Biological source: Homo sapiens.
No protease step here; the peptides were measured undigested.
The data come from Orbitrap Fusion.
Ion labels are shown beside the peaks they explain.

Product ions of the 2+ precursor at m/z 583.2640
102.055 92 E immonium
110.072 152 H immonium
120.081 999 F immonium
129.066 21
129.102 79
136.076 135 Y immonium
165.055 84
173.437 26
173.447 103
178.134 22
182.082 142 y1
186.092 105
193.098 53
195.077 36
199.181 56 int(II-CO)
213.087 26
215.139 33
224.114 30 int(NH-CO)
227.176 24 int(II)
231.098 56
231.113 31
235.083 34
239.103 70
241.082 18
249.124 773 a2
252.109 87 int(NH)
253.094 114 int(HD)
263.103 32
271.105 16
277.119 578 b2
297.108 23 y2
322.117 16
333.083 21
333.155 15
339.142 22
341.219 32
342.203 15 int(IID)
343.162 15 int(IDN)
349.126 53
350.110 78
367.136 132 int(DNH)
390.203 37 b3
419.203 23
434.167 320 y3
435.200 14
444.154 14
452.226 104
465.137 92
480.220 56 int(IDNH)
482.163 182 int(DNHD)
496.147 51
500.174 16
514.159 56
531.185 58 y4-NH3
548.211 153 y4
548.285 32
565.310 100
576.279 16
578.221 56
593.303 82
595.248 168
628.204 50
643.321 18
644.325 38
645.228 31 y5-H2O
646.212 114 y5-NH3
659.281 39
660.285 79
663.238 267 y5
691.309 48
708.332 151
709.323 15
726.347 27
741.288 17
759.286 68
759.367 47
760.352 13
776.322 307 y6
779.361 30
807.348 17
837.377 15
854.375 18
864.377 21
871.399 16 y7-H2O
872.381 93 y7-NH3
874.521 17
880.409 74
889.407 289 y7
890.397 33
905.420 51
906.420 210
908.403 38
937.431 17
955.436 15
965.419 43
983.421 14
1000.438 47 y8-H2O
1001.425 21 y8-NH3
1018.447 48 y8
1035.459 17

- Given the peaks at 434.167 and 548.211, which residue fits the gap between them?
  The interval measures 114.044 and matches asparagine (N), residue mass 114.043.

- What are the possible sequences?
  FEIIDNHDY (confidence 0.99)

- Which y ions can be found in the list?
  y1, y2, y3, y4, y5, y6, y7 and y8.

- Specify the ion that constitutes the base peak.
  m/z 120.081 is assigned as F immonium, that is, the immonium ion of phenylalanine.

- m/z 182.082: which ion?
  Ion y1 is the peak at m/z 182.082: the last residue (Y), charge 1+.

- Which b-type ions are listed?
  b2 and b3.